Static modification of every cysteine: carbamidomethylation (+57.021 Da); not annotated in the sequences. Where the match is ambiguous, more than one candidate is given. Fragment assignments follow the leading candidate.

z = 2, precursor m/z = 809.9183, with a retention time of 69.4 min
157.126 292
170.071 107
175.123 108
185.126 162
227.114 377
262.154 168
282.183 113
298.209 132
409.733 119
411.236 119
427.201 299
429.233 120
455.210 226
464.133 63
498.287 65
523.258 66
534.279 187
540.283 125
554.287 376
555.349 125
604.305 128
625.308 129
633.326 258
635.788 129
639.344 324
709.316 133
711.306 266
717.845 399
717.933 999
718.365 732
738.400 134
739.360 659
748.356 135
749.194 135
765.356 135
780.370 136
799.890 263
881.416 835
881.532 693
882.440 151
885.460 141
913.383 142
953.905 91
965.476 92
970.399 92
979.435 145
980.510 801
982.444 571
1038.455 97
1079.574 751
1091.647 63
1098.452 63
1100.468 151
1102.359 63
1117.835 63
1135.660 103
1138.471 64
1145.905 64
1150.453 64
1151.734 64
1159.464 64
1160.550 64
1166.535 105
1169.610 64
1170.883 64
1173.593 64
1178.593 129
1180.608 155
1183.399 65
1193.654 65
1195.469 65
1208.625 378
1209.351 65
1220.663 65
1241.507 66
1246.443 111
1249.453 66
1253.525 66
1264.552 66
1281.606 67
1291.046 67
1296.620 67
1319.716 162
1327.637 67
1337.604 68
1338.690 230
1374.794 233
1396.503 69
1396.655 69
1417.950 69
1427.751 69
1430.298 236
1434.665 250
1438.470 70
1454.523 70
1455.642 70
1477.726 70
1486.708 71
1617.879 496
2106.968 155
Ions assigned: [(262.154, "y2"), (739.360, "y6"), (980.510, "y9"), (1079.574, "y10"), (1208.625, "y11"), (185.126, "b2"), (282.183, "b3"), (639.344, "b6"), (738.400, "b7")]
Possible peptides: {"ALPEEVVAASYQVSR": "90%"}
Modified residues: none
Chemical formula: C71H115N19O24
Calculated monoisotopic mass: 1617.8362 Da
Precursor mass error: -8.8 ppm
Matched intensity: 19%
Bonds covered: 8 of 14
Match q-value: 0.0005
Precursor neutral mass: 1617.822 Da
Stretches of unproven order: A1-L2, S10-V13, S14-R15

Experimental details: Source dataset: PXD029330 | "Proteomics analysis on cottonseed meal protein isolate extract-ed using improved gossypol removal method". The material is from Gossypium hirsutum. Alkaline protein extraction and acid precipitation, then 0.34 M phosphoric acid in 95% ethanol gossypol removal. Filter-based trypsin digestion. Nano-LC C18, 75 min gradient, TripleTOF 6600 data-dependent acquisition, top 30 precursors. Recorded for this sample: material: cottonseed meal protein isolate; treatment: gossypol removal (phosphoric acid in ethanol). Proteins were cut into peptides with trypsin. The peptides were measured on TripleTOF 6600.